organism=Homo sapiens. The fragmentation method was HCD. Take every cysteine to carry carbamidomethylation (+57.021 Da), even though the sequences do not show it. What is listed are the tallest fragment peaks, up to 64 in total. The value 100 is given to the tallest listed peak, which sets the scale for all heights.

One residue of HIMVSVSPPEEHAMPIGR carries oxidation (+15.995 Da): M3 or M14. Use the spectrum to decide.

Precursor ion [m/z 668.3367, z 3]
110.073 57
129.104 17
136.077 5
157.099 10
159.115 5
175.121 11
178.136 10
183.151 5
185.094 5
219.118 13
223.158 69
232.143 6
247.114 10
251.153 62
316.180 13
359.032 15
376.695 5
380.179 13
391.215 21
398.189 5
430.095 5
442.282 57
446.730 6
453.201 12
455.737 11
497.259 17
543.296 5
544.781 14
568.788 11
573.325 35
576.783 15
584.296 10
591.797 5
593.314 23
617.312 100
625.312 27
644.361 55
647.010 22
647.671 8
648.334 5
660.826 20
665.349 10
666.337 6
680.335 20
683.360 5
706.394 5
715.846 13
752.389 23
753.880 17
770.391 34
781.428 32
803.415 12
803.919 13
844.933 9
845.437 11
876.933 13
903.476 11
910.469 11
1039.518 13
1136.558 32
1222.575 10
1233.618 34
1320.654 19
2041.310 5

M3 fits y5 at 573.325, y11(2+) at 617.312 and y6 at 644.361; the alternative, M14, fails to. Site: M3. Peptide: HIM[Oxidation]VSVSPPEEHAMPIGR.

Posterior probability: 0.99
Assigned peaks: H immonium (110.073) | int SP-CO (157.099) | y1 (175.121) | int SP (185.094) | int M[Oxidation]V-CO (219.118) | a2 (223.158) | y2 (232.143) | int M[Oxidation]V (247.114) | b2 (251.153) | b7-H2O(2+) (376.695) | b3-H2O (380.179) | y7(2+) (391.215) | b3 (398.189) | y4 (442.282) | y8-H2O(2+) (446.730) | int PPEE (453.201) | y8(2+) (455.737) | b4 (497.259) | y10(2+) (568.788) | y5 (573.325) | b5 (584.296) | y11(2+) (617.312) | y6 (644.361) | p-CH4SO(3+) (647.010) | y12(2+) (660.826) | b6-H2O (665.349) | b12(2+) (680.335) | b6 (683.360) | b7-CH4SO (706.394) | b13(2+) (715.846) | b7-H2O (752.389) | y14(2+) (753.880) | b7 (770.391) | y7 (781.428) | y15(2+) (803.415) | y15(2+) M+1 (803.919) | y16-CH4SO(2+) (844.933) | y16-CH4SO(2+) M+1 (845.437) | y16(2+) (876.933) | y8 (910.469) | y9 (1039.518) | y10 (1136.558) | b11 (1222.575) | y11 (1233.618) | y12 (1320.654)